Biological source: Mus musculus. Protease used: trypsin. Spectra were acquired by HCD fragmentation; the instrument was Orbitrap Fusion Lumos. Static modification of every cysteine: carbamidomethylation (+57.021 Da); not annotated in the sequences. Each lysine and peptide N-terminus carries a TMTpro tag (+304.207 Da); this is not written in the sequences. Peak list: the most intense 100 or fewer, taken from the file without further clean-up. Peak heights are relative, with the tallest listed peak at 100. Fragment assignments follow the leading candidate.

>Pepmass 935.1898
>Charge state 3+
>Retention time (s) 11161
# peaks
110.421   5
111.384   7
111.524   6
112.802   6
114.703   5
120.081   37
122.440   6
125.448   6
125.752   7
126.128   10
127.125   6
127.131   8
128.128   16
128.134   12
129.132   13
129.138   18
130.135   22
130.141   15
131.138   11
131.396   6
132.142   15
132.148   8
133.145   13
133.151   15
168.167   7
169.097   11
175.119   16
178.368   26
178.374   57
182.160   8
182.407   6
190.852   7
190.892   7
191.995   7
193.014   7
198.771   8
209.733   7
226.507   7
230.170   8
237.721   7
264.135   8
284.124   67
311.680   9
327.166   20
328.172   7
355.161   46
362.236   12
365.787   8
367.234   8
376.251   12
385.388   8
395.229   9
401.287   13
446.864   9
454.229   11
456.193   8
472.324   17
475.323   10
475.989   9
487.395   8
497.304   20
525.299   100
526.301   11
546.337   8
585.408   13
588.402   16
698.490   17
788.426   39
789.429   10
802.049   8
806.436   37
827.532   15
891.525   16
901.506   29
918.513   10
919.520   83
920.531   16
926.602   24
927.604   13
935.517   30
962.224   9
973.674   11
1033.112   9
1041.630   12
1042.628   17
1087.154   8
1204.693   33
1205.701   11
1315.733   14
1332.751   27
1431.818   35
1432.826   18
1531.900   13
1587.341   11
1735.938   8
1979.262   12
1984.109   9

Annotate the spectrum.
y1	175.12
y3	401.29
y4	472.32
y5	585.41
y6	698.49
y7	827.53
y8	926.60
y9	1041.63
y10	1204.69
y11	1332.75
y12	1431.82
b1	362.24
b2	525.30
b5	806.44
b6	919.52
y11-NH3	1315.73
b5-H2O	788.43
b6-H2O	901.51
a2	497.30
a6	891.53
internal-PA	169.10
internal-PAD	284.12
internal-PADA	355.16
internal-PPSI	395.23
internal-PADAV	454.23
reporter ion	126.13
reporter ion	127.13
reporter ion	127.13
reporter ion	128.13
reporter ion	128.13
reporter ion	129.13
reporter ion	129.14
reporter ion	130.14
reporter ion	130.14
reporter ion	131.14
reporter ion	132.14
reporter ion	132.15
reporter ion	133.15
reporter ion	133.15
b2 iso1	526.30
b5-H2O iso1	789.43
b6 iso1	920.53
y8 iso1	927.60
y10 iso1	1205.70
y12 iso1	1432.83

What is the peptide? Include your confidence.
1) GYPPSIPADAVVQYDVELIALIR	very strong

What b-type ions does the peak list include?
b1, b2, b5 and b6.

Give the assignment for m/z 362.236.
The peak at m/z 362.236 is assigned to b1, which represents the first residue (G), charge 1+.